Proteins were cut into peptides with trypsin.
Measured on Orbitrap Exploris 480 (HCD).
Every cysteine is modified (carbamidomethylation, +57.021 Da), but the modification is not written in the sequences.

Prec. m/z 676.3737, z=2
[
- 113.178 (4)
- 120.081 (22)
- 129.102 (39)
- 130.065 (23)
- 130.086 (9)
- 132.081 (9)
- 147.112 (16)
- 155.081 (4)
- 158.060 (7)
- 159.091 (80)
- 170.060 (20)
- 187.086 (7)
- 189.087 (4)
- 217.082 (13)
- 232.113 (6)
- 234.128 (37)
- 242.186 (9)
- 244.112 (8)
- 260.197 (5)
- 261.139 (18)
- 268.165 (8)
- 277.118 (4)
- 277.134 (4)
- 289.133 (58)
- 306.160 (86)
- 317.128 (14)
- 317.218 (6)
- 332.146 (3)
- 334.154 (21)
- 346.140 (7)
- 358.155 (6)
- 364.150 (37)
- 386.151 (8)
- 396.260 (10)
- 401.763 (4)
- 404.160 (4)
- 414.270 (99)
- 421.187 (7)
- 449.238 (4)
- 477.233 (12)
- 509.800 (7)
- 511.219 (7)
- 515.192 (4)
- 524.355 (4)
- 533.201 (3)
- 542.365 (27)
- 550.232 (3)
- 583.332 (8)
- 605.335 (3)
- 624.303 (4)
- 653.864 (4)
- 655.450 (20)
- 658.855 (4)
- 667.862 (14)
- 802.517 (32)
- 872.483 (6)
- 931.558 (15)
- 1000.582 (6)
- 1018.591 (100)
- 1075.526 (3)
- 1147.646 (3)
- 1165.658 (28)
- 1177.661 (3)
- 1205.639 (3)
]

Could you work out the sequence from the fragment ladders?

Since the precursor at m/z 676.3737 has charge 2+, its neutral mass is 1350.733 Da.

The y series goes from the C-terminus, and its starting value is water plus a proton (19.018):
y1 147.112: +128.094 = K
y2 260.197: +113.085 = L/I
y3 317.218: +57.021 = G
y4 414.270: +97.052 = P
y5 542.365: +128.095 = K
y6 655.450: +113.085 = L/I
y7 802.517: +147.067 = F
y8 931.558: +129.041 = E
y9 1018.591: +87.033 = S
y10 1165.658: +147.067 = F
Taking the last y ion from MH+ leaves 186.08 = W

Start at 1.007 (a proton) and follow the b series from the N-terminus:
b2 334.154: +333.147 = a gap that may be F + W (this step gives no order)
b3 421.187: +87.033 = S
b4 550.232: +129.045 = E
b ion 1205.639: +655.407 = an unread stretch
Last b -> MH+ - H2O (whole peptide): 128.09 = K

The match is the peptide WFSEFLKPGLK. Its calculated mass is 1350.734 Da. Caveat: nothing in these steps tells L from I.

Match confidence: 0.99
Peaks accounted for: 147.112 = y1; 260.197 = y2; 317.218 = y3; 414.270 = y4; 542.365 = y5; 655.450 = y6; 802.517 = y7; 401.763 = y7++; 931.558 = y8; 1018.591 = y9; 509.800 = y9++; 1165.658 = y10; 583.332 = y10++; 334.154 = b2; 421.187 = b3; 550.232 = b4; 1205.639 = b10; 129.102 = y1-H2O; 130.086 = y1-NH3; 242.186 = y2-H2O; 396.260 = y4-H2O; 1000.582 = y9-H2O; 1147.646 = y10-H2O; 1075.526 = b9-NH3; 306.160 = a2; 667.862 = precursor-NH3++; 155.081 = int. PG; 189.087 = int. SE-CO; 217.082 = int. SE; 268.165 = int. PGL; 277.118 = int. EF; 346.140 = int. FSE-H2O; 364.150 = int. FSE; 477.233 = int. SEFL; 511.219 = int. FSEF; 120.081 = F immonium; 159.091 = W immonium